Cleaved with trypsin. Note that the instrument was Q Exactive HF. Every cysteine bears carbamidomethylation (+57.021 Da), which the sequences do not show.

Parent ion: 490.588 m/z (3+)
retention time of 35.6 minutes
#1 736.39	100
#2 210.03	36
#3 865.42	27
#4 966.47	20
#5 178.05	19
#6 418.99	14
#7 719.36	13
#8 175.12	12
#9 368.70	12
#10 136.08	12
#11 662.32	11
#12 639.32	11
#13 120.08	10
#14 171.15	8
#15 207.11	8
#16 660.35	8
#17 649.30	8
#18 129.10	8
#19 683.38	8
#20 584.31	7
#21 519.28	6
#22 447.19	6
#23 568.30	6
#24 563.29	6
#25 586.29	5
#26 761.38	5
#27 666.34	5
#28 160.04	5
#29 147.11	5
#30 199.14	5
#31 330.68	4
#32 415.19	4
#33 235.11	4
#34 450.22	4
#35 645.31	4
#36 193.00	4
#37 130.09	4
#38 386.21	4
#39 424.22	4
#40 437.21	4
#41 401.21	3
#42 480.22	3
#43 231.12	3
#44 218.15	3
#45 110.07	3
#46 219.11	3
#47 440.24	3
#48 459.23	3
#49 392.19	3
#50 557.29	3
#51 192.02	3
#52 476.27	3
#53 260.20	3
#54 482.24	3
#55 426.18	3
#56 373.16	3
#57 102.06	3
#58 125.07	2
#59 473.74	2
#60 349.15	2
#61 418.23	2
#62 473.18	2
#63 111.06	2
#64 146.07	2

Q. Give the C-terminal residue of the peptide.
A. R (arginine).

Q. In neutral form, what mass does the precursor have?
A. Result 1468.742 Da; calc: (m/z − 1.00728) × 3.

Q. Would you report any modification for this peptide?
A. No, none.

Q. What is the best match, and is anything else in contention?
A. VVASFTEPAQQHR (0.99)

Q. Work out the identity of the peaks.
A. y6 (736.39); y7 (865.42); y8 (966.47); y6-NH3 (719.36); y1 (175.12); y6++ (368.70); y5 (639.32); imm. F (120.08); a2 (171.15); int(SF-CO) (207.11); y4 (568.30); b2 (199.14); int(SF) (235.11); y7-H2O++ (424.22); imm. H (110.07); y3 (440.24); imm. E (102.06)

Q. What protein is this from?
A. Uncharacterized protein (CHLRE_26g756747v5, A0A2K3CN32), residues 2 to 14.

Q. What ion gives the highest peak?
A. Peak at m/z 736.39, assigned y6: the last 6 residues (PAQQHR), charge 1+.

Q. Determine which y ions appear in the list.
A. y1, y3, y4, y5, y6, y7 and y8.

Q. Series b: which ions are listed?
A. b2.